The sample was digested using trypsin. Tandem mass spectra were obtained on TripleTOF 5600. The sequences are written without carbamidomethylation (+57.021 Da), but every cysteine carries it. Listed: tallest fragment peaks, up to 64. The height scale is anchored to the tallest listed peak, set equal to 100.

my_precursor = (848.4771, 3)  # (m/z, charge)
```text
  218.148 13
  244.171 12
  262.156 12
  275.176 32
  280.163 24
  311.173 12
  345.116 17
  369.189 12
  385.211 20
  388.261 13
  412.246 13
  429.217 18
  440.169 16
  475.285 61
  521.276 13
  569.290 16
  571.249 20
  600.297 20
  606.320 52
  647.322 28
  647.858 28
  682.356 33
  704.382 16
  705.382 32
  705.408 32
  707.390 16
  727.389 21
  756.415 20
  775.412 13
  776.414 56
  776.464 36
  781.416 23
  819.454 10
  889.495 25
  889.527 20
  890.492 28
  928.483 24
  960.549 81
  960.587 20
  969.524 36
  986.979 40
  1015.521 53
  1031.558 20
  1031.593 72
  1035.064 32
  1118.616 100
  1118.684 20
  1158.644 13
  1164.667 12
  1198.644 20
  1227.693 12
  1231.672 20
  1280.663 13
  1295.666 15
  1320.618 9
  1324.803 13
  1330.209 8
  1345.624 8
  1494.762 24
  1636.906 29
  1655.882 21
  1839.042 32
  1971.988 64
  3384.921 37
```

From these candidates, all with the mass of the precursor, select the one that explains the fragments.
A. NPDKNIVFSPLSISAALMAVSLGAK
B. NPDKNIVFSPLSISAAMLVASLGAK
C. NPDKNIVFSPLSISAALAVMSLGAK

Option C. The matched b and y ions number 13 for A, 13 for B and 16 for C.

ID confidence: 90%
Explained peaks: y(2) 218.148; y(3) 275.176; y(4) 388.261; y(5) 475.285; y(6) 606.320; b(6) 682.356; b(13)-H2O²⁺ 704.382; y(7) 705.408; y(16)-NH3²⁺ 756.415; b(7) 781.416; y(9) 889.527; b(8) 928.483; y(10) 960.549; b(19)²⁺ 969.524; b(9) 1015.521; y(11) 1031.593; b(20)²⁺ 1035.064; y(12) 1118.616; b(12)-NH3 1295.666